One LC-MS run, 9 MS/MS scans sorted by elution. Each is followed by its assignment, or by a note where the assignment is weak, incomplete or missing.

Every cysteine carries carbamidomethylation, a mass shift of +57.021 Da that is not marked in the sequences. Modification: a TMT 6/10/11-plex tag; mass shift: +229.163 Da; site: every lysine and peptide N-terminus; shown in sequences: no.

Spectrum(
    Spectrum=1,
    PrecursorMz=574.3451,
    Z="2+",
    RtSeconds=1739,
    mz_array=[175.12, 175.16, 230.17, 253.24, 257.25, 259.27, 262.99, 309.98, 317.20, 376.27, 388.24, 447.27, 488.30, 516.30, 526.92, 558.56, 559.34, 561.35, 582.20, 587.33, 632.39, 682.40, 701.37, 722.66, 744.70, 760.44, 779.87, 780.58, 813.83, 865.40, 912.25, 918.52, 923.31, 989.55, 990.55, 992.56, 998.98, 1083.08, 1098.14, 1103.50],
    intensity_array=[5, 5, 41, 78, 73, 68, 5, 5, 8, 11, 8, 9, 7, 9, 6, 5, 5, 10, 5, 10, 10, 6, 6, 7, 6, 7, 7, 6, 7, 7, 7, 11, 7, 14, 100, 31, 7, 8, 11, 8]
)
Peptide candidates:
1. TGQANAK (0.65)
Fragment ions:
* 230.17 = intact tag
* 376.27 = y1
* 388.24 = b2
* 488.30 = a3
* 516.30 = b3
* 559.34 = a4
* 561.35 = y3
* 587.33 = b4
* 632.39 = y4
* 701.37 = b5
* 760.44 = y5

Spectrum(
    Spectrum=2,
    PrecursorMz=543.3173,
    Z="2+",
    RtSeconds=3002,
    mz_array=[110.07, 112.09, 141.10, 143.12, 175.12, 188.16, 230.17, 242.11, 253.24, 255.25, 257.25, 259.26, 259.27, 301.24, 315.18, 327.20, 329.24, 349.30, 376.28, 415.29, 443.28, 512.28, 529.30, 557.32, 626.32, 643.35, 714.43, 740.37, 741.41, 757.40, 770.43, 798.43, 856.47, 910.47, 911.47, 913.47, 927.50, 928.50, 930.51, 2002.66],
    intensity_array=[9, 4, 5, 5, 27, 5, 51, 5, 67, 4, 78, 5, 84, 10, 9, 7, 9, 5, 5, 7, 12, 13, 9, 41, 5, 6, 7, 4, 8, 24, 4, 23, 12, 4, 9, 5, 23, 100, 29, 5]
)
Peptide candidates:
1. VNNPSGIR (0.95)
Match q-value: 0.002
Fragment ions:
* 112.09 = imm. R-NH3
* 175.12 = y1
* 230.17 = intact tag
* 242.11 = internal PSG
* 301.24 = a1
* 329.24 = b1
* 415.29 = a2
* 443.28 = b2
* 512.28 = y5-NH3
* 557.32 = b3
* 626.32 = y6-NH3
* 643.35 = y6
* 740.37 = y7-NH3
* 741.41 = b5
* 757.40 = y7
* 770.43 = a6
* 798.43 = b6

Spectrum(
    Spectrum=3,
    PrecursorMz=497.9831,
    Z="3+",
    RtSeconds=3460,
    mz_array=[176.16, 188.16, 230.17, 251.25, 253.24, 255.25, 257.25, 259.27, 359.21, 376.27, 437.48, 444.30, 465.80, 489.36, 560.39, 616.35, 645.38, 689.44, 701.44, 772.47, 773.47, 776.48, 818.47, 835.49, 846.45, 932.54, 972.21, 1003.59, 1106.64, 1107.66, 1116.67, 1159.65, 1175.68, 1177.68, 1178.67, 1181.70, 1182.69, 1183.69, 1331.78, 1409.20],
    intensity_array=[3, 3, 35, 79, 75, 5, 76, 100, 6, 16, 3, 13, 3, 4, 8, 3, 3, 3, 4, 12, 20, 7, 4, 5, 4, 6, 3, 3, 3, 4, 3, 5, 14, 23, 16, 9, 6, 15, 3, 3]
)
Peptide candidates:
1. SKEEAIK (0.70)
2. SKEEALK (0.15)
Fragment ions, taking the likeliest candidate:
* 230.17 = intact tag
* 376.27 = y1
* 489.36 = y2
* 560.39 = y3
* 689.44 = y4
* 818.47 = y5
* 932.54 = b4
* 1003.59 = b5
* 1116.67 = b6

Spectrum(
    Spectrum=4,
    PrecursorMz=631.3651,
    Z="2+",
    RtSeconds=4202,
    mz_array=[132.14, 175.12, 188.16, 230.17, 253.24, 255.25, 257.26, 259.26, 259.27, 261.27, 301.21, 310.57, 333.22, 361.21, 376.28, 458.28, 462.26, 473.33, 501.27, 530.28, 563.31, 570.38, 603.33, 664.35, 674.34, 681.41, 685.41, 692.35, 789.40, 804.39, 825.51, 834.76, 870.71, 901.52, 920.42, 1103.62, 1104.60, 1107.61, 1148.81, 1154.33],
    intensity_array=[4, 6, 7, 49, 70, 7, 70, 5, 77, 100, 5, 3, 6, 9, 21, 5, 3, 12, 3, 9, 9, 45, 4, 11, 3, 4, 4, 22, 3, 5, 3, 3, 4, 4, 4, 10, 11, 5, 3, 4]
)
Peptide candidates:
1. MTTEPPK (0.90)
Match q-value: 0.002
Fragment ions:
* 230.17 = intact tag
* 333.22 = a1
* 361.21 = b1
* 376.28 = y1
* 462.26 = b2
* 473.33 = y2
* 563.31 = b3
* 570.38 = y3
* 664.35 = a4
* 674.34 = b4-H2O
* 681.41 = y4-H2O
* 692.35 = b4
* 789.40 = b5
* 901.52 = y6

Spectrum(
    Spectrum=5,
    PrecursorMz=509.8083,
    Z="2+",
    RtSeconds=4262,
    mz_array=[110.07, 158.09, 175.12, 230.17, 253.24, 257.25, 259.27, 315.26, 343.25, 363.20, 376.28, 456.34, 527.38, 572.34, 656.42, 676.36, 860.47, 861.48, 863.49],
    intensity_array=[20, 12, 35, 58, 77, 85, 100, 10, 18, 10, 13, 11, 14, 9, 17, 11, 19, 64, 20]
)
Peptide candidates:
1. LLAESTR (0.80)
Fragment ions:
* 158.09 = y1-NH3
* 175.12 = y1
* 230.17 = intact tag
* 315.26 = a1
* 343.25 = b1
* 363.20 = y3
* 456.34 = b2
* 527.38 = b3
* 656.42 = b4
* 676.36 = y6

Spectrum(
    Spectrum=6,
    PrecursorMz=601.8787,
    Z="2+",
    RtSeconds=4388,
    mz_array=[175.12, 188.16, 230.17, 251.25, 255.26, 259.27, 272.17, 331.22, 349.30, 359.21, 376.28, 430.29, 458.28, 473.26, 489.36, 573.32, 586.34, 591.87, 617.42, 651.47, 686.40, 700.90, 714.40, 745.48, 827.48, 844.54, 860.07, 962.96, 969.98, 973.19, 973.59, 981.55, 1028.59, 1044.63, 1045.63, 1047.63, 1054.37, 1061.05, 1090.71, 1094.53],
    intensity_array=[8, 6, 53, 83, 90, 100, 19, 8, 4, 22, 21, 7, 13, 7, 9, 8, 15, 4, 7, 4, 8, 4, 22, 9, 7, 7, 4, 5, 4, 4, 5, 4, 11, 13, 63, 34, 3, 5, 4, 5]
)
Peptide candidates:
1. ENLGAIK (0.55)
Fragment ions:
* 230.17 = intact tag
* 331.22 = a1
* 359.21 = b1
* 376.28 = y1
* 473.26 = b2
* 489.36 = y2
* 586.34 = b3
* 617.42 = y4
* 686.40 = a5
* 714.40 = b5
* 827.48 = b6
* 844.54 = y6

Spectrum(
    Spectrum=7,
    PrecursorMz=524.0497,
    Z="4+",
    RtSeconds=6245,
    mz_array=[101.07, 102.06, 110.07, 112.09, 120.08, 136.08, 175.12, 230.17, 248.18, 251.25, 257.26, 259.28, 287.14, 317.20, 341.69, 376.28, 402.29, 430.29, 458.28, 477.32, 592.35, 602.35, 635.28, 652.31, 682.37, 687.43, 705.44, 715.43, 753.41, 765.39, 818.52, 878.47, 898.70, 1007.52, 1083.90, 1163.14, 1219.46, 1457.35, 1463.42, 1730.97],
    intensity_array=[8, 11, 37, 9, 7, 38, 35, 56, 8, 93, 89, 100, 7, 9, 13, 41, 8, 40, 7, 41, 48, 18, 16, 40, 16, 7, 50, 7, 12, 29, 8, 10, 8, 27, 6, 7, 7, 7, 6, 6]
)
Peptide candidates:
1. IDRKDELLQGYER (0.99)
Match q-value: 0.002
Fragment ions:
* 101.07 = imm. Q
* 102.06 = imm. E
* 112.09 = imm. R-NH3
* 136.08 = imm. Y
* 175.12 = y1
* 230.17 = intact tag
* 287.14 = y2-NH3
* 430.29 = a2
* 458.28 = b2
* 477.32 = b4-H2O^2
* 635.28 = y5-NH3
* 652.31 = y5
* 765.39 = y6
* 878.47 = y7
* 1007.52 = y8

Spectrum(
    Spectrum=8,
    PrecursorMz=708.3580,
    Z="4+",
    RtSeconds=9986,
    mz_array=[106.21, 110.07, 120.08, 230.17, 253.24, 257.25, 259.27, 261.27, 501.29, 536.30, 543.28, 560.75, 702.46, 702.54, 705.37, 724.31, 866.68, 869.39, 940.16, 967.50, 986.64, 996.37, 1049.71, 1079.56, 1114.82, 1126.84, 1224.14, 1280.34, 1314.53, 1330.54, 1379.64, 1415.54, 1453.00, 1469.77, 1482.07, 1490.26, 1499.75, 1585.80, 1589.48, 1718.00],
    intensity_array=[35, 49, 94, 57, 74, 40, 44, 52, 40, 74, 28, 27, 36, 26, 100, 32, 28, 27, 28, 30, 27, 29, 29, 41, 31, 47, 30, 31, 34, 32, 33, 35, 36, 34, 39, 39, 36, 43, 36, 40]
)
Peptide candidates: unknown

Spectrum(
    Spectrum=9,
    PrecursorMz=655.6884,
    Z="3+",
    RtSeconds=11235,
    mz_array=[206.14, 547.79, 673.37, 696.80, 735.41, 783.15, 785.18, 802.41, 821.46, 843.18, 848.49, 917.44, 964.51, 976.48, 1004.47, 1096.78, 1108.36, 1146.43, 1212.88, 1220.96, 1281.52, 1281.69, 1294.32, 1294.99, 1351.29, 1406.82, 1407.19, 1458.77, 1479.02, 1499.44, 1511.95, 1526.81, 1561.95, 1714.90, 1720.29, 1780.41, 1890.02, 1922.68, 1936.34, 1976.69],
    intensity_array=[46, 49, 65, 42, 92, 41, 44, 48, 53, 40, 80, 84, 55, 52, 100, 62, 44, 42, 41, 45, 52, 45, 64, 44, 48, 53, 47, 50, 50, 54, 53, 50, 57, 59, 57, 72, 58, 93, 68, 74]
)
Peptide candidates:
1. GLGTDEDSIINVLAYR (0.90)
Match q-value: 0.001
Fragment ions:
* 673.37 = b5
* 735.41 = y6
* 802.41 = b6
* 848.49 = y7
* 917.44 = b7
* 976.48 = a8
* 1004.47 = b8

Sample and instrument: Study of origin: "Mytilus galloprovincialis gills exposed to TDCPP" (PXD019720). Source species: Mytilus galloprovincialis. Sample details: run type: fraction series; material: gills; mixed conditions: control, solvent control (acetone) and TDCPP 10 µg/L at 7 and 28 days; extract: high pH reversed-phase peptide fraction; fraction: fraction 4. Protease: trypsin. Tandem mass spectra were obtained on LTQ Orbitrap Elite.